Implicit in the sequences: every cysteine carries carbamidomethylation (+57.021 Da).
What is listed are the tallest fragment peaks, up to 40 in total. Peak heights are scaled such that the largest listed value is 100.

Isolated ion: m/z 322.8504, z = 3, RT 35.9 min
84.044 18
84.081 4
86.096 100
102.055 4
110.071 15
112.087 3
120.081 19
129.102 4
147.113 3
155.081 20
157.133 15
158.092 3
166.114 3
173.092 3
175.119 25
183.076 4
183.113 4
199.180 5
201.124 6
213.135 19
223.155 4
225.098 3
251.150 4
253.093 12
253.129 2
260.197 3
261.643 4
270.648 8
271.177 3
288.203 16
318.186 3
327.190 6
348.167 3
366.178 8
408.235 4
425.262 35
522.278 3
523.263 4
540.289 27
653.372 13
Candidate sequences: {"EAILDHIR": 0.99}
Elemental formula: C42H71N13O13
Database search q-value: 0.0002
From protein: Helicase associated domain (Ha2) protein (TGME49_318440, A0A125YMN8)
Residues: 288-295
Organism: Toxoplasma gondii
Measured neutral mass: 965.529 Da
Fragment assignments:
86.096,Imm-L/I
425.262,y_3
540.289,y_4
175.119,y_1
213.135,y_3²⁺
84.044,Imm-E-H2O
288.203,y_2
110.071,Imm-H
653.372,y_5
253.093,internal DH
270.648,y_4²⁺
366.178,internal LDH
327.190,y_5²⁺
223.155,internal HI-CO
102.055,a_1
408.235,y_3-NH3
261.643,y_4-H2O²⁺
183.076,b_2-H2O
251.150,internal HI
523.263,y_4-NH3
158.092,y_1-NH3
271.177,y_2-NH3
318.186,y_5-H2O²⁺
173.092,a_2
112.087,Imm-R-NH3
225.098,internal DH-CO
522.278,y_4-H2O

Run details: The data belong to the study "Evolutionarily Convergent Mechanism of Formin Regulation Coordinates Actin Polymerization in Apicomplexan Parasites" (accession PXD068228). The sample under study is from Toxoplasma gondii ME49. Protease: trypsin. The instrument used was Orbitrap Eclipse.